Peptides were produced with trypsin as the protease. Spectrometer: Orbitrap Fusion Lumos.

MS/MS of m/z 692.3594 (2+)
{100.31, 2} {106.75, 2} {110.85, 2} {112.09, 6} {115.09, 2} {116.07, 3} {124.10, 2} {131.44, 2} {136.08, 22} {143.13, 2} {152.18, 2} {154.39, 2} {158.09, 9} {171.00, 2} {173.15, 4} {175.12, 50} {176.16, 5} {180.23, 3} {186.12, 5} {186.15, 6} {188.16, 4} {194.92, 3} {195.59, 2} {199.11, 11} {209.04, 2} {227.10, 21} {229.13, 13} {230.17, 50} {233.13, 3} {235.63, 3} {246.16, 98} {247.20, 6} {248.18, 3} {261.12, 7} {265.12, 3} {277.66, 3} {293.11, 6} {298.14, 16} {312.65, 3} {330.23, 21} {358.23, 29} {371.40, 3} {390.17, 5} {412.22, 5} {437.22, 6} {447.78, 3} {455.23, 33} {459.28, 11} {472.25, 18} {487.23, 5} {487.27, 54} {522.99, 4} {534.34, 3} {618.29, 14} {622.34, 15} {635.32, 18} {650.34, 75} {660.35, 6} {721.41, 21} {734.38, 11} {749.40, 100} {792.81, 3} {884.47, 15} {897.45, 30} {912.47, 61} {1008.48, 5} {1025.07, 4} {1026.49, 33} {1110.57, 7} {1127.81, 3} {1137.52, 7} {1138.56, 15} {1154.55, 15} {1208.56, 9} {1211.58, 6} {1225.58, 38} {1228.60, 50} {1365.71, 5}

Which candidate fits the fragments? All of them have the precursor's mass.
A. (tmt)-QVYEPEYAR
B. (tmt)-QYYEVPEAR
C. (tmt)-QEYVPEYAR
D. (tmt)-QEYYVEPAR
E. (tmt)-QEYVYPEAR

(tmt)-QEYVYPEAR (E).

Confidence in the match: 0.99
Ion assignments: 749.40 (b4), 246.16 (y2), 650.34 (b3), 912.47 (b5), 487.27 (b2), 230.17 (intact tag), 175.12 (y1), 455.23 (y4-NH3), 1026.49 (y8), 897.45 (y7), 358.23 (b1), 136.08 (imm Y), 330.23 (a1), 227.10 (PE internal), 721.41 (a4), 472.25 (y4), 635.32 (y5), 298.14 (PEA internal), 622.34 (a3), 884.47 (a5), 1138.56 (b7), 618.29 (y5-NH3), 229.13 (y2-NH3), 459.28 (a2), 734.38 (y6), 199.11 (PE-CO internal), 158.09 (y1-NH3), 1110.57 (a7), 261.12 (YP internal), 112.09 (imm R-NH3), 293.11 (EY internal), 1008.48 (y8-H2O), 390.17 (YPE internal), 265.12 (EY-CO internal), 233.13 (YP-CO internal)